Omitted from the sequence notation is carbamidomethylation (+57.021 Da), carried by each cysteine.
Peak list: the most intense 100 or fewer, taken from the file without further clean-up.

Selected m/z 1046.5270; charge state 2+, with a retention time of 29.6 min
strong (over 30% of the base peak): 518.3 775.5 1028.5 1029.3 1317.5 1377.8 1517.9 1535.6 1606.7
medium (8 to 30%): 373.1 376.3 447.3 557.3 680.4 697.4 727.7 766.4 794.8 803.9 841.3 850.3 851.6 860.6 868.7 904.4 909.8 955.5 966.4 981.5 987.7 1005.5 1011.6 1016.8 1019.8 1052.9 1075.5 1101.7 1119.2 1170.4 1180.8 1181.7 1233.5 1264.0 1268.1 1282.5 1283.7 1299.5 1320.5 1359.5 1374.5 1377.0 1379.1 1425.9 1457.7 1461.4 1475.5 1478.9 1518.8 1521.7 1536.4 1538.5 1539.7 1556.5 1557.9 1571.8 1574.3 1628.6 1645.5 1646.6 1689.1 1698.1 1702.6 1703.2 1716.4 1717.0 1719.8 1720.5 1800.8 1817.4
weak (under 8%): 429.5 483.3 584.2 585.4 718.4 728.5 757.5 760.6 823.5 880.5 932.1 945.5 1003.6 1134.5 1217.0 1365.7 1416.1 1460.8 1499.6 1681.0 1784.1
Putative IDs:
1. CLVIAGTGSNNTEGTVAATKK, 0.90
Modifications: only the fixed ones
Theoretical neutral mass: 2091.0630 Da
Share of listed intensity explained: 46%
Peak identities: y_3 at 376.3, y_4 at 447.3, y_5 at 518.3, y_7 at 718.4, y_8 at 775.5, y_9 at 904.4, y_10 at 1005.5, y_12 at 1233.5, y_13 at 1320.5, y_14 at 1377.8, y_15 at 1478.9, y_16 at 1535.6, y_17 at 1606.7, y_17 2+ at 803.9, y_18 at 1719.8, y_18 2+ at 860.6, y_20 2+ at 966.4, b_3 at 373.1, b_5 at 557.3, b_13 at 1317.5, b_14 at 1374.5, b_15 at 1475.5, y_8-H2O at 757.5, y_15-H2O at 1460.8, b_7-H2O at 697.4, b_9-H2O at 841.3, b_10-H2O at 955.5, b_12-H2O at 1170.4, b_13-H2O at 1299.5, b_15-H2O at 1457.7, b_16-H2O at 1556.5, a_10 at 945.5, b_19-NH3 or y_19-H2O at 1800.8, y_16 isotope at 1536.4

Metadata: The study examines how salt (NaCl) concentration in the growth medium affects squalene metabolism in the thraustochytrid Thraustochytrium sp. ATCC 26185. Cells grown at 0 and 5 g/L NaCl were harvested at the point of highest specific squalene productivity and compared by fractionated proteomics. Recorded for this sample: organism: Thraustochytrium sp; strain: ATCC 26185; material: cells; treatment: NaCl 0 g/L. Digestion protease: trypsin. Ion dissociation was performed by CID. Fragment m/z values are accurate only to about 0.5.